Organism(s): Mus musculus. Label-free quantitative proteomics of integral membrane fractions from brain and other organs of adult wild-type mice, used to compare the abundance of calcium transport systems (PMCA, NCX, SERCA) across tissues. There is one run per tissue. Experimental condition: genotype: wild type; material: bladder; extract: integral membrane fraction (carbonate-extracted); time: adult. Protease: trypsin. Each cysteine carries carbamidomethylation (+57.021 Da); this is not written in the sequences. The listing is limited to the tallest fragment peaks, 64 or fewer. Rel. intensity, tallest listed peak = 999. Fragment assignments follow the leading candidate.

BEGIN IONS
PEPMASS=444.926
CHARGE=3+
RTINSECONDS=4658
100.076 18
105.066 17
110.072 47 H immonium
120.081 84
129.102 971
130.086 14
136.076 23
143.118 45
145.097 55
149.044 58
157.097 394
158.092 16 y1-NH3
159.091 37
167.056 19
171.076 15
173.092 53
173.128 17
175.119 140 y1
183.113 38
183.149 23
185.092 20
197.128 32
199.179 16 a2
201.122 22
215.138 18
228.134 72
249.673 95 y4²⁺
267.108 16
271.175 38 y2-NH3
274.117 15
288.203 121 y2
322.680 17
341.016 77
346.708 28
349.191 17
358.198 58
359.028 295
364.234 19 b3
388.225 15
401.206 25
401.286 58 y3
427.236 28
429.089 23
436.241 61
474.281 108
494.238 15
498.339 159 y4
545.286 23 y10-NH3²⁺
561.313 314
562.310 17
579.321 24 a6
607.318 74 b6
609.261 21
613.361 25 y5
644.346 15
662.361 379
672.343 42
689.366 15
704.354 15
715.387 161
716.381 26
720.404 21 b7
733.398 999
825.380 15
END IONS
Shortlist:
1. IIHEGGIDPILR (fairly high)
Modifications: none; Backbone bonds with an ion: 7 of 11; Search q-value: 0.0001; Protein match: Eosinophil peroxidase (Epx, P49290); Position in protein: 510-521; Organism: Mus musculus; Observed mass: 1331.756 Da; Order taken from the database: I1-H3, E4-G6
Likely co-fragmented peptide: GVATSWLR, 2+, precursor 445.25. Ions: b2 157.10, b3 228.13, y3 474.28, y4 561.31, y5 662.36, y6 733.40